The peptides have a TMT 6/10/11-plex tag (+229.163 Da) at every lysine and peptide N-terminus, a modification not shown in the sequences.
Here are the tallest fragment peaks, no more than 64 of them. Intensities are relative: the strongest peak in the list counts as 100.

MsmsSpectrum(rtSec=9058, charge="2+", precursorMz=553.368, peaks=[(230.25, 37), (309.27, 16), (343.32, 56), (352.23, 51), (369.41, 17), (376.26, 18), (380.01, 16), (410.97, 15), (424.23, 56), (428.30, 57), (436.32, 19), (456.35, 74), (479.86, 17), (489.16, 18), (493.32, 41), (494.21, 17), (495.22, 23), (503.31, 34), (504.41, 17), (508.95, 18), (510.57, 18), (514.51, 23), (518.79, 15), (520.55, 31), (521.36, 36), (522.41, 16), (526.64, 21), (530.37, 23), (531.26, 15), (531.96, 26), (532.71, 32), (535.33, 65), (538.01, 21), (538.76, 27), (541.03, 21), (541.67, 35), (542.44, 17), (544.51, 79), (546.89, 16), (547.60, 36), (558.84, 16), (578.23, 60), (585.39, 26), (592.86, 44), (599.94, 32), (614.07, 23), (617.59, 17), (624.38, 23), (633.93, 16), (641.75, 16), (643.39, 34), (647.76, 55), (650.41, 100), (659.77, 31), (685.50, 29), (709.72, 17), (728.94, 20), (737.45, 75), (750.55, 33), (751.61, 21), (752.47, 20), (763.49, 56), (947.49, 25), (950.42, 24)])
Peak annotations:
ion	m/z
y6	650.41
prec-H2O++	544.51
b5	737.45
b2	456.35
a2	428.30
b1	343.32
y7	763.49
b4	624.38
Proposed sequence: ILPALPPR
P(correct): 90%
Mods: only the fixed ones; Molecular formula: C50[13C]4H93N12[15N]O11; Explained intensity: 26%; Bonds covered: 4 of 7; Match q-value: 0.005

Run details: Protease used: trypsin. Fragmentation: CID; instrument: Orbitrap Fusion Lumos. The fragment scans are low resolution (about ±0.5 m/z).